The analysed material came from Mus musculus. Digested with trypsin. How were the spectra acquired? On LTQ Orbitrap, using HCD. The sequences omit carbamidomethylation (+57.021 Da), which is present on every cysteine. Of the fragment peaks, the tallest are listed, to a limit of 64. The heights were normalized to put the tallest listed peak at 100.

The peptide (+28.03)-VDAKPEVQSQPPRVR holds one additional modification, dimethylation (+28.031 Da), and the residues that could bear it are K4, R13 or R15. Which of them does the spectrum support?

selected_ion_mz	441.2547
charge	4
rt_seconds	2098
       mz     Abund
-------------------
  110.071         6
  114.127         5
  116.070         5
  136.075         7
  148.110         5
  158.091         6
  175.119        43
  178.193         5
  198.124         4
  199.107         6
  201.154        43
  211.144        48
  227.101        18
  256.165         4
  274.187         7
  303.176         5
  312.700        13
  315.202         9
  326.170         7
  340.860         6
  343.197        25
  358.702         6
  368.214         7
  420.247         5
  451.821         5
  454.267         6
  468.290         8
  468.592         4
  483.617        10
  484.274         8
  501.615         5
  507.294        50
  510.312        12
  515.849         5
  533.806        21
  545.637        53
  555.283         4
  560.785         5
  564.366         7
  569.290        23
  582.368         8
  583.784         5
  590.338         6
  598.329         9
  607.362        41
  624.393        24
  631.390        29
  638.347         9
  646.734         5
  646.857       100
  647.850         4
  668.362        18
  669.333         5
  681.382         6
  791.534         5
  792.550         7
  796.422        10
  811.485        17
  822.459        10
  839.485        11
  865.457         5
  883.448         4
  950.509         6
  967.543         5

K4 carries the modification: (+28.03)-VDAK(+28.03)PEVQSQPPRVR. On the basis of y9 2+ at 533.806, y5 at 624.393 and y11 2+ at 646.857, the site that fits is K4, not R13. The observation of y1 at 175.119, y5 at 624.393 and y11 2+ at 646.857 is consistent with K4 and inconsistent with R15.

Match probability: 90%
Fragment assignments: y1-NH3 (158.091); y1 (175.119); internal-PE-CO (199.107); internal-PE (227.101); y2 (274.187); y5 2+ (312.700); internal-PEV (326.170); internal-DAK(+28.03) (343.197); y6-NH3 2+ (368.214); y7 2+ (420.247); internal-AK(+28.03)PE (454.267); y12 3+ (483.617); y8 2+ (484.274); y13 3+ (507.294); y4-NH3 (510.312); y9 2+ (533.806); y14 3+ (545.637); y10 2+ (598.329); y5-NH3 (607.362); y5 (624.393); y11-NH3 2+ (638.347); y11 2+ (646.857); y7-NH3 (822.459); y7 (839.485); y8-NH3 (950.509); y8 (967.543)